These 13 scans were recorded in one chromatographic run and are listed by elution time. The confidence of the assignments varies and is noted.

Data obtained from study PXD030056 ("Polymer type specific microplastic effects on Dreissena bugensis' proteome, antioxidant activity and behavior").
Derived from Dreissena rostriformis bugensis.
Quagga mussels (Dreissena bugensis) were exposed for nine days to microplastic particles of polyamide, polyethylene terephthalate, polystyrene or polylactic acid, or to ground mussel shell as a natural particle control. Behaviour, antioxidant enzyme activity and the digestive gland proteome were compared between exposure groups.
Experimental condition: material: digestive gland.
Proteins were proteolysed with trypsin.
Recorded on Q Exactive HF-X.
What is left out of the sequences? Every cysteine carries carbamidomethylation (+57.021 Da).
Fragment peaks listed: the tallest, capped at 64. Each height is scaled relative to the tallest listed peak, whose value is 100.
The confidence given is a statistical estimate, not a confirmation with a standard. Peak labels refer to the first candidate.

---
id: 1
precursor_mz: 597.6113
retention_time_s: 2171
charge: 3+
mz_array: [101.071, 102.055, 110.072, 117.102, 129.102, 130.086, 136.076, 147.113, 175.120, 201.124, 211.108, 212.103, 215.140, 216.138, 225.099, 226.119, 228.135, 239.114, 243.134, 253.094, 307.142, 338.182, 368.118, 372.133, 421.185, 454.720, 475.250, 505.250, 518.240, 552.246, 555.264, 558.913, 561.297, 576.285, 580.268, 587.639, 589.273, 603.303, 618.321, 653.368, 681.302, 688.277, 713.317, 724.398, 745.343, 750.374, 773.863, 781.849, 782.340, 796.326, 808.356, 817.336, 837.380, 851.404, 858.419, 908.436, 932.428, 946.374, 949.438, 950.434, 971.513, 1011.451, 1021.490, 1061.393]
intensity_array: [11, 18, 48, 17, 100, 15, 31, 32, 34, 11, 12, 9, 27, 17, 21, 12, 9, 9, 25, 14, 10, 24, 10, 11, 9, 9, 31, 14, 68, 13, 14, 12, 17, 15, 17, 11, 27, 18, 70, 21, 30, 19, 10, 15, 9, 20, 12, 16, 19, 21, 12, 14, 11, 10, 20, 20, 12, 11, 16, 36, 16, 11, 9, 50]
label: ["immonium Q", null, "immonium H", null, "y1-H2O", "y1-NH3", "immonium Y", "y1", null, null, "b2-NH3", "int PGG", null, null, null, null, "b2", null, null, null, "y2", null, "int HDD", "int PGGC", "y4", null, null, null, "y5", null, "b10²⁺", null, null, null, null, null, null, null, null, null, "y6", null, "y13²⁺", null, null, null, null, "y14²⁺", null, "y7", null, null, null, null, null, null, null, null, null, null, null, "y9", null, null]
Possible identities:
1) VQHDDLASKDYPGGCK isolated at M+1 (almost certain, 99%)
Chemical formula: C75H116N22O27S
Calculated monoisotopic mass: 1788.8101 Da
Backbone bonds with an ion: 9 of 15
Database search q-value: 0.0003
Stretches of unproven order: V1-Q2, D4-A7, S8-K9

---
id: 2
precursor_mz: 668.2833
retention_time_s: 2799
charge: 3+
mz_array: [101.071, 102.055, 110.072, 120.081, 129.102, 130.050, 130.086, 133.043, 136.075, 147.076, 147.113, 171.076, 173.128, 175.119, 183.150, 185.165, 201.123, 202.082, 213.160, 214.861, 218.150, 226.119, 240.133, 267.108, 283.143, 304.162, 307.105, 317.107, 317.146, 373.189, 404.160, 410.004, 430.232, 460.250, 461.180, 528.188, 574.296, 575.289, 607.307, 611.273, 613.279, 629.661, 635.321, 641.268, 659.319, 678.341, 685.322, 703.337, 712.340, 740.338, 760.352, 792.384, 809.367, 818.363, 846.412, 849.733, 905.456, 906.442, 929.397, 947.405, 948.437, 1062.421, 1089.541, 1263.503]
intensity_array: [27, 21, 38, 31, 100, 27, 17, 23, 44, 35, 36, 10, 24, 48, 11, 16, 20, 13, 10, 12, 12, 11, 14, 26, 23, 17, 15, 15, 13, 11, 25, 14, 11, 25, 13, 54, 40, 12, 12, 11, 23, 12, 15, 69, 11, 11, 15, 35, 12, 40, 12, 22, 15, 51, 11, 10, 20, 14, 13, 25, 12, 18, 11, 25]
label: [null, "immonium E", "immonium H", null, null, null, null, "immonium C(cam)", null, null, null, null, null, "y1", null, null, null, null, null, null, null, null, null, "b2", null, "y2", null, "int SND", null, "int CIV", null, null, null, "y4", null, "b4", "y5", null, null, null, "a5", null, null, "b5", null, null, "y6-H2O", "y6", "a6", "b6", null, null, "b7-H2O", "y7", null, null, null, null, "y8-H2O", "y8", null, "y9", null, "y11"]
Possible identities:
1) HETCIVSNDEDENGVER (almost certain, 99%)
Chemical formula: C78H123N25O35S
Calculated monoisotopic mass: 2001.8334 Da
Mass error: -2.7 ppm
Backbone bonds with an ion: 12 of 16
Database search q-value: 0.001
Stretches of unproven order: H1-E2, T3-C4, S7-N8, G14-V15

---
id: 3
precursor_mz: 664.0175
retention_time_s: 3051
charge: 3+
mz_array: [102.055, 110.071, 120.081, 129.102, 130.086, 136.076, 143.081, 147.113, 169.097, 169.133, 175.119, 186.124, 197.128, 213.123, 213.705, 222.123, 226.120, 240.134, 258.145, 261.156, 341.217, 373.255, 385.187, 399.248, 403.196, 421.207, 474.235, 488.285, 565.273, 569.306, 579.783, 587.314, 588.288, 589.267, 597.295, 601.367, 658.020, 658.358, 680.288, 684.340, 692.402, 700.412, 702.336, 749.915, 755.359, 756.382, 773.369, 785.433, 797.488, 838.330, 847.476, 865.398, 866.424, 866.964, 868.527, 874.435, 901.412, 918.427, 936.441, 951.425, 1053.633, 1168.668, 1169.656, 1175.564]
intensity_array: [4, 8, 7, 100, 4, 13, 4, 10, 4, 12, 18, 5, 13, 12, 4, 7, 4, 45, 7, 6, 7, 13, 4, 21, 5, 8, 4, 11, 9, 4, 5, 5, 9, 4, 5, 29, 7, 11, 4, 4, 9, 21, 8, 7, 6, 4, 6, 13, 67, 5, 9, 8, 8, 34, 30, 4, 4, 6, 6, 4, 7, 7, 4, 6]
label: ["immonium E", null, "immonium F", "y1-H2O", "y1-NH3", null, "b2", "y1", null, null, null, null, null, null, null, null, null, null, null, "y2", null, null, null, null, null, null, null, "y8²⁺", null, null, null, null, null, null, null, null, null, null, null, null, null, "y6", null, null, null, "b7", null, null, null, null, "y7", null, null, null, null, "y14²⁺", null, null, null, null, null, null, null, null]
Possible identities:
1) AAVKEQEEEKFPTQLNK isolated at M+1 (highly likely, 85%)
2) KEKDPSPVRPATSYTWK (less likely, 5%)
More than one peptide fits the precursor and some of the fragments.
Chemical formula: C87H141N23O30
Calculated monoisotopic mass: 1988.0215 Da
Backbone bonds with an ion: 8 of 16
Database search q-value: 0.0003
Stretches of unproven order: K4-E7, P12-L15

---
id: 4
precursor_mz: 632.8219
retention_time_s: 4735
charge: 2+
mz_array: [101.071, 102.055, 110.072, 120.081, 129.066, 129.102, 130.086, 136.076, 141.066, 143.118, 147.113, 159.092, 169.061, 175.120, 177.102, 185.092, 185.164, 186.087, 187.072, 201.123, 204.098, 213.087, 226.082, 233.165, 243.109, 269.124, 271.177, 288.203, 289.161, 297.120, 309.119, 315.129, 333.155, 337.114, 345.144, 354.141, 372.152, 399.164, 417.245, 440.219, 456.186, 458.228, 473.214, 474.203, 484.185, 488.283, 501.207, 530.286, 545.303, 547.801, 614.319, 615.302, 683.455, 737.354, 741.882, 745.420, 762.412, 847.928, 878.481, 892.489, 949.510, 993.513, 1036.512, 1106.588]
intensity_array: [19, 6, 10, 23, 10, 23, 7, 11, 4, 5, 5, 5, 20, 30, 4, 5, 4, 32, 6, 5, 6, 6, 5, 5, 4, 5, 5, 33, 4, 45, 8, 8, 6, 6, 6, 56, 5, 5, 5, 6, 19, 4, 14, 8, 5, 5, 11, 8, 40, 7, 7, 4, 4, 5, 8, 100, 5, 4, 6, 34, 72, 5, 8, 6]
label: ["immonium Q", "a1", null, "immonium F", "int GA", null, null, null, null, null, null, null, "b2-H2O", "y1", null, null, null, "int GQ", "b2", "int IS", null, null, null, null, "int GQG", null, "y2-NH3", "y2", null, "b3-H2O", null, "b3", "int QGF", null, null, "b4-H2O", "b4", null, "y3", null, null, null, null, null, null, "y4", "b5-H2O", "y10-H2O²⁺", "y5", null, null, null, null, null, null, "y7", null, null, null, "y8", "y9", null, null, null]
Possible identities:
1) EGQGFISGAELR isolated at M+1 (almost certain, 99%)
Chemical formula: C54H86N16O19
Calculated monoisotopic mass: 1262.6255 Da
Backbone bonds with an ion: 9 of 11
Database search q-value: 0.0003
Stretches of unproven order: E1-G2, I6-S7

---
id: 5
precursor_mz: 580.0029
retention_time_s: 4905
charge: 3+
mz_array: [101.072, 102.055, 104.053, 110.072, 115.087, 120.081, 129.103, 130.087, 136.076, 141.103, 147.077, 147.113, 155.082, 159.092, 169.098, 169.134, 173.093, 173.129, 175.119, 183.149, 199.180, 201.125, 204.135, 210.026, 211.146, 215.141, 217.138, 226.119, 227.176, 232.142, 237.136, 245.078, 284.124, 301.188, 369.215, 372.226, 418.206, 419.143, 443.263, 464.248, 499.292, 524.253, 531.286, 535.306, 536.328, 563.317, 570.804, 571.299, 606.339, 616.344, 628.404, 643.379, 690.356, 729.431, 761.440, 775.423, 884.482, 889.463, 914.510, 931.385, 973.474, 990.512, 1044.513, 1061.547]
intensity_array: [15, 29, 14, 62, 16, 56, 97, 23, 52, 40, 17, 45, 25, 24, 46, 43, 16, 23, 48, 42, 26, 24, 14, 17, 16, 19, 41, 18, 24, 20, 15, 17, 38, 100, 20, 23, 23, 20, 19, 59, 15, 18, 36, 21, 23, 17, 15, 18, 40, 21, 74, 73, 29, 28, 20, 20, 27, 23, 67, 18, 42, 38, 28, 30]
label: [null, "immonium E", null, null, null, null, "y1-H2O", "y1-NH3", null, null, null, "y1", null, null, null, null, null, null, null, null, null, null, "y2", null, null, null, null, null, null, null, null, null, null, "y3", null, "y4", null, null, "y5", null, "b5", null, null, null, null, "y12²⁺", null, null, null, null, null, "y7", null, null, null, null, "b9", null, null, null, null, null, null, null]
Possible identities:
1) AKEAVLGTNPISLAAPGK isolated at M+1 (almost certain, 99%)
Chemical formula: C77H133N21O24
Calculated monoisotopic mass: 1735.9832 Da
Backbone bonds with an ion: 9 of 17
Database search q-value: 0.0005
Stretches of unproven order: A1-V5, G7-N9, P10-I11, S12-L13

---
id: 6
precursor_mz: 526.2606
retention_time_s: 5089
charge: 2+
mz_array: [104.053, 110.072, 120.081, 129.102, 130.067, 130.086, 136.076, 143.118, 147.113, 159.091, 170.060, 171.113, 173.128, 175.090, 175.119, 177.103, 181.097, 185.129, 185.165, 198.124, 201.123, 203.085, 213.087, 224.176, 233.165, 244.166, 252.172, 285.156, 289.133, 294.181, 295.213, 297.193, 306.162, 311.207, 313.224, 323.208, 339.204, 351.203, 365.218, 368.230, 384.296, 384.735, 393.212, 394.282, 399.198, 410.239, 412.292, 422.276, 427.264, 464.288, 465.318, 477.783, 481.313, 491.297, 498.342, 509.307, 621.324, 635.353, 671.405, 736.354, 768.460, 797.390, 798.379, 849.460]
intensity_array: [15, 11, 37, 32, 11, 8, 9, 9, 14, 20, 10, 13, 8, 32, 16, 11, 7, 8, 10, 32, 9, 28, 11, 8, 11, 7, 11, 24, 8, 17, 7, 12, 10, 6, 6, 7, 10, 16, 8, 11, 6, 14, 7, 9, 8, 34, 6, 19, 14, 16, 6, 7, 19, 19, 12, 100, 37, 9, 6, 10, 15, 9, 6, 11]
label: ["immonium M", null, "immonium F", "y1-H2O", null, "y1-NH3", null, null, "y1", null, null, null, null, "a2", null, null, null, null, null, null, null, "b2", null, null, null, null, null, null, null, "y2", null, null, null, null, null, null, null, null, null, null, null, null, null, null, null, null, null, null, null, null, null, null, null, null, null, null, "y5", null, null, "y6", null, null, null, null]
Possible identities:
1) MAIDPTEFK (almost certain, 99%)
Chemical formula: C47H74N10O15S
Calculated monoisotopic mass: 1050.5056 Da
Mass error: +1.0 ppm
Backbone bonds with an ion: 5 of 8
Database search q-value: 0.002
Stretches of unproven order: M1-A2, P5-E7

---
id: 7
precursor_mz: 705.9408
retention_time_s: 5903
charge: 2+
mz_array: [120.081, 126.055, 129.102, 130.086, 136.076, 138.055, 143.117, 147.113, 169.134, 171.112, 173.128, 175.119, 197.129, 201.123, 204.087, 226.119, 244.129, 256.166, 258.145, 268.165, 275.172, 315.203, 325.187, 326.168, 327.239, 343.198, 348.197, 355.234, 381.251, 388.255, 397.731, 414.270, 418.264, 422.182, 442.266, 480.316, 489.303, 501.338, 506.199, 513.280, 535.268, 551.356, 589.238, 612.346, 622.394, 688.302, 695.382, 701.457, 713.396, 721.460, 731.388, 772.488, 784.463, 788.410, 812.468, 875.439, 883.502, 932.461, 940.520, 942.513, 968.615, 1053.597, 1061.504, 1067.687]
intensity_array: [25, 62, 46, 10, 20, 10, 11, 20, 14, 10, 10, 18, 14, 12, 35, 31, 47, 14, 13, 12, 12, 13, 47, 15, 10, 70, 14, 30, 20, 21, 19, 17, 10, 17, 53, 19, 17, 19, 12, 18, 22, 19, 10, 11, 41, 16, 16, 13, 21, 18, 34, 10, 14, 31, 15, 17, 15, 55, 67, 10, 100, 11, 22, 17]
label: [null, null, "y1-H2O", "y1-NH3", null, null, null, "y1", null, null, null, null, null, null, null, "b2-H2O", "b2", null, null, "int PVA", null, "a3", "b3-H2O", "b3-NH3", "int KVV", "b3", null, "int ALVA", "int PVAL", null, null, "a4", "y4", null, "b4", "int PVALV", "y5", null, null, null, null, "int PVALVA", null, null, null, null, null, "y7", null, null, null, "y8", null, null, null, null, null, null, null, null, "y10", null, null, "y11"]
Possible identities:
1) DKVVPVALVAAVTK isolated at M+1 (almost certain, 99%)
Chemical formula: C65H116N16O18
Calculated monoisotopic mass: 1408.8654 Da
Backbone bonds with an ion: 8 of 13
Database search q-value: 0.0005
Stretches of unproven order: D1-K2, P5-V6, L8-V9, A11-T13

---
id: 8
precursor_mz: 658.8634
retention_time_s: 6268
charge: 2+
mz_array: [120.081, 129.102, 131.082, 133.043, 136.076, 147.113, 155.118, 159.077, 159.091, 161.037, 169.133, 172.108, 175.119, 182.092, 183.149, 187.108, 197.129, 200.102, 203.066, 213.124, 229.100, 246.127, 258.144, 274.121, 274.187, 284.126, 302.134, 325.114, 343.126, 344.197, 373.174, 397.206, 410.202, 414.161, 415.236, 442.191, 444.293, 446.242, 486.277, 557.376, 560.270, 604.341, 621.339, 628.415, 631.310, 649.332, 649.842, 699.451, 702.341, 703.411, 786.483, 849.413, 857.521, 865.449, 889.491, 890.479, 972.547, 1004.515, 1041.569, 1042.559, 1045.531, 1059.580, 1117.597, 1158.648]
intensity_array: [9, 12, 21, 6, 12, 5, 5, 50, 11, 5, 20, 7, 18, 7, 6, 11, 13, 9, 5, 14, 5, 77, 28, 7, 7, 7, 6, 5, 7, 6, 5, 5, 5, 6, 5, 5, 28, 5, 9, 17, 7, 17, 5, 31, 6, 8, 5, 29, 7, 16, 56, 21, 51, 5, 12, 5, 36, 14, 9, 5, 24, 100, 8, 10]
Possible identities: not identified

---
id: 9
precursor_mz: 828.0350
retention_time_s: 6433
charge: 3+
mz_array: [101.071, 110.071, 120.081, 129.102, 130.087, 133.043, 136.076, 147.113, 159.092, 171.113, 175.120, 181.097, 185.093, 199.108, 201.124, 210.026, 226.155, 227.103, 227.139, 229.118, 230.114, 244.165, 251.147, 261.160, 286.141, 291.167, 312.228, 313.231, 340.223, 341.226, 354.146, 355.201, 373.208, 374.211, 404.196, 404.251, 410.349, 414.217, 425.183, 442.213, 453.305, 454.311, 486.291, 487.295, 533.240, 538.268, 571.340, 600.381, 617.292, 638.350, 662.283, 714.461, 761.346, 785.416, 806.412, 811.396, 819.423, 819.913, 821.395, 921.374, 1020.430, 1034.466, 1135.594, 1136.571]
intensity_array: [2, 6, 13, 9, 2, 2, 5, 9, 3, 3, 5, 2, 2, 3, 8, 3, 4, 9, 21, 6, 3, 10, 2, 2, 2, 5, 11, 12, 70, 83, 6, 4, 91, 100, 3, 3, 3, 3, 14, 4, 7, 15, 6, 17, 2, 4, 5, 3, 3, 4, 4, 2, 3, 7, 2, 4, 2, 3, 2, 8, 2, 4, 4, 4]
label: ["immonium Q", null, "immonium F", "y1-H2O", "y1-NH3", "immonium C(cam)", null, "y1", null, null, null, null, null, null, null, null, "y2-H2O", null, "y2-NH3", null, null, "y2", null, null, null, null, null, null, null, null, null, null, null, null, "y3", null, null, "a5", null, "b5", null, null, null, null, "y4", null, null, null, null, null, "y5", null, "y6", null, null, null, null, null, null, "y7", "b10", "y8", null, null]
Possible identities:
1) MGPGVFVDGCPTTQICVEECPK isolated at M+1 (highly likely, 90%)
Chemical formula: C104H165N27O35S4
Calculated monoisotopic mass: 2480.0844 Da
Backbone bonds with an ion: 10 of 21
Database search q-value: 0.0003
Stretches of unproven order: M1-V5, F6-C10, P11-Q14

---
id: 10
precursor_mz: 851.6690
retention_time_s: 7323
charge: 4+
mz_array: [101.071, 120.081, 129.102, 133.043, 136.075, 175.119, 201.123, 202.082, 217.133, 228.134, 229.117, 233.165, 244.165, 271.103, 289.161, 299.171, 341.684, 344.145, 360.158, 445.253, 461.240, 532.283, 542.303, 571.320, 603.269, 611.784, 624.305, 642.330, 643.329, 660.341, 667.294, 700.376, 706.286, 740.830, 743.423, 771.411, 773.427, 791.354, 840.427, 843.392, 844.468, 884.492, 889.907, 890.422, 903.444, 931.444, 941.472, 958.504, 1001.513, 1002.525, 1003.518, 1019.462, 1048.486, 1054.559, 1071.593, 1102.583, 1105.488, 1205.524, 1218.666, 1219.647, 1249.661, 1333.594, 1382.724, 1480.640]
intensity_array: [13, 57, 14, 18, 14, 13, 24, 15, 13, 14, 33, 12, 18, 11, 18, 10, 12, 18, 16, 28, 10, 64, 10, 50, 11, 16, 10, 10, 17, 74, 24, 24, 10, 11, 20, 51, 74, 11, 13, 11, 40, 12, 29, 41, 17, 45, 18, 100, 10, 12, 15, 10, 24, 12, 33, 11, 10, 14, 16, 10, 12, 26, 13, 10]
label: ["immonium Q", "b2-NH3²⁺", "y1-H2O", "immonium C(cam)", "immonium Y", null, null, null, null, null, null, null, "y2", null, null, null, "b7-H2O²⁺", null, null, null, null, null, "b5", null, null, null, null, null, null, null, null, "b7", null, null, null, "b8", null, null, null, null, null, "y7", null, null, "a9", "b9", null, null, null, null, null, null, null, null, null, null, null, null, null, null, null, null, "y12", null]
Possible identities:
1) RVNTATGACPFDSMQVADVGDVNLNLYHLPK isolated at M+1 (about even, 55%)

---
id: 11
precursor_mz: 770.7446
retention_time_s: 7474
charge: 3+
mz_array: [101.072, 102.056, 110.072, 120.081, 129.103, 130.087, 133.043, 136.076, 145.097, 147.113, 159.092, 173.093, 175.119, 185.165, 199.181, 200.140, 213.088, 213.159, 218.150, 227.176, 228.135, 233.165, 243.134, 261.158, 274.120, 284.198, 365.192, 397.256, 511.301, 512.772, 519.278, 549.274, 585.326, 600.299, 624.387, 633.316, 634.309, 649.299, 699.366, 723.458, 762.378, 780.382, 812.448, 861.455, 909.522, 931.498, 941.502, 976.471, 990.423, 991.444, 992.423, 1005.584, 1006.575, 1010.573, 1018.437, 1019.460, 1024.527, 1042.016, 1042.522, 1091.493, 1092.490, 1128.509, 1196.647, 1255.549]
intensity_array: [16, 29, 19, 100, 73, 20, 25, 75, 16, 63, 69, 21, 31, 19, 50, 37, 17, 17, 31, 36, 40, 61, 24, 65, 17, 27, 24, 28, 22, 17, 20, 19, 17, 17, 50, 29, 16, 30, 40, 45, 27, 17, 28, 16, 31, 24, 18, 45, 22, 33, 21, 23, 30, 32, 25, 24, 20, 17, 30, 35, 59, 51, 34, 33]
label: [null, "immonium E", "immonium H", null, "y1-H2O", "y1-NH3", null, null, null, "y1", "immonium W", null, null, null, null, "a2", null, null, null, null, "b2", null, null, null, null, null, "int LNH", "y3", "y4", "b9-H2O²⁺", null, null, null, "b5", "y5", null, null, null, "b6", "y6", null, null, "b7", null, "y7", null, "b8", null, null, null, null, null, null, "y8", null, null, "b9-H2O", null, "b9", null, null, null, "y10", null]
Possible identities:
1) NLKEDVLETAGETWVLNHIK isolated at M+1 (almost certain, 99%)
Chemical formula: C103H165N27O33
Calculated monoisotopic mass: 2308.2063 Da
Backbone bonds with an ion: 14 of 19
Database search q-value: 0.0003
Stretches of unproven order: N1-L2, K3-D5, G11-E12, H18-I19

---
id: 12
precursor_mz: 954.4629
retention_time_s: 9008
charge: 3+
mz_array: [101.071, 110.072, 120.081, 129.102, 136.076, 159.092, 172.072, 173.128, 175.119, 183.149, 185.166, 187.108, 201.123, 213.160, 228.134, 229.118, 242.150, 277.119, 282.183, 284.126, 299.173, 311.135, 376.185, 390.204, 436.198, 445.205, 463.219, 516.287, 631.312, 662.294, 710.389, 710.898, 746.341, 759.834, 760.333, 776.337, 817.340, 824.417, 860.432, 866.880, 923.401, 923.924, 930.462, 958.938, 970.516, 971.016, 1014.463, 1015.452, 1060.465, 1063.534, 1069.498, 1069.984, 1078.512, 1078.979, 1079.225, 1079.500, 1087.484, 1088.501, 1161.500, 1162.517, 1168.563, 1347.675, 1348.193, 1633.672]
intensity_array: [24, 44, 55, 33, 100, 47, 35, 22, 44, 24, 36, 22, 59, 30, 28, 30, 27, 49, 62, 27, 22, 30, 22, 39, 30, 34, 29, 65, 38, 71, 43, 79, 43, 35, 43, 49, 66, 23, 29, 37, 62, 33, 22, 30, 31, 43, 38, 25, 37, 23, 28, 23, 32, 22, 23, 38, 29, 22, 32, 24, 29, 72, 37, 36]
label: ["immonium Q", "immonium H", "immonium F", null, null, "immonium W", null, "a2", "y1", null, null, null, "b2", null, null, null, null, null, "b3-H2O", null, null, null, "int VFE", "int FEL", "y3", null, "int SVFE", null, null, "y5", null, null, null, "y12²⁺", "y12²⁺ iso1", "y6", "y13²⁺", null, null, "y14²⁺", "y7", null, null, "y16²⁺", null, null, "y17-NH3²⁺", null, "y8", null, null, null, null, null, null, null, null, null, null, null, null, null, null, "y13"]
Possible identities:
1) ISVFELQQALVN[Deamidated]GNWTHFNPETCR (highly likely, 90%)
2) ISVFELQQALVNGN[Deamidated]WTHFNPETCR (less likely, 5%)
Positional isomers that this scan does not fully resolve.
Chemical formula: C127H189N35O39S
Calculated monoisotopic mass: 2860.3603 Da
Mass error: +2.3 ppm
Backbone bonds with an ion: 11 of 23
Stretches of unproven order: I1-S2, V3-Q8, A9-L10, G13-T16, P20-E21, T22-C23

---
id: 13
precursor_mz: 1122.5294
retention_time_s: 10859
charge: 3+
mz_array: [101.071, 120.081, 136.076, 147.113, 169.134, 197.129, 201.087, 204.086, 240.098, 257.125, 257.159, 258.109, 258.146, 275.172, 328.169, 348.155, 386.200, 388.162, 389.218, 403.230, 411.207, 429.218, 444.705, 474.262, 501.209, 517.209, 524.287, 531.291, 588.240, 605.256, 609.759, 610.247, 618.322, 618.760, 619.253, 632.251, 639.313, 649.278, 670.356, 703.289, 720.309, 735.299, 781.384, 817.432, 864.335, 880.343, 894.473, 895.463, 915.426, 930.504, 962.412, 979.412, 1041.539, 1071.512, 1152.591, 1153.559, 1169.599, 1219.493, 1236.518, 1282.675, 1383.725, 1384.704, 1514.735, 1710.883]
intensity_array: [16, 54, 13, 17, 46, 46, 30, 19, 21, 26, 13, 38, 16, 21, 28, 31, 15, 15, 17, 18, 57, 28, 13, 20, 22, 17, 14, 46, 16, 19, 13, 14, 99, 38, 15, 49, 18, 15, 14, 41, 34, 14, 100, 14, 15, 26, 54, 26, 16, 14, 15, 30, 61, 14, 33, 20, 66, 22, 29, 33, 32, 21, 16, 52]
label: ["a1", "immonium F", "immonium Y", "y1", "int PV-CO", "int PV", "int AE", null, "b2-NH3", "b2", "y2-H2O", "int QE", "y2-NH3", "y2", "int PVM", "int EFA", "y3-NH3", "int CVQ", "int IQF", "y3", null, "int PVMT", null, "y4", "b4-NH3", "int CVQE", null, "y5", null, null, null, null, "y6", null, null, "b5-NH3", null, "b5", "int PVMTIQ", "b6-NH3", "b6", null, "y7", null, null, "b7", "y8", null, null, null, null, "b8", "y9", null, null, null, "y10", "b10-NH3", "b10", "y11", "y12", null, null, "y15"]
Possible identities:
1) QQFNMACVQEFAEAPVMTIQFLYSGAQQK isolated at M+1 (almost certain, 98%)
Chemical formula: C149H226N38O45S3
Calculated monoisotopic mass: 3363.5726 Da
Backbone bonds with an ion: 19 of 28
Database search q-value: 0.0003
Stretches of unproven order: F3-M5, Q9-E10, F11-A14, P15-M17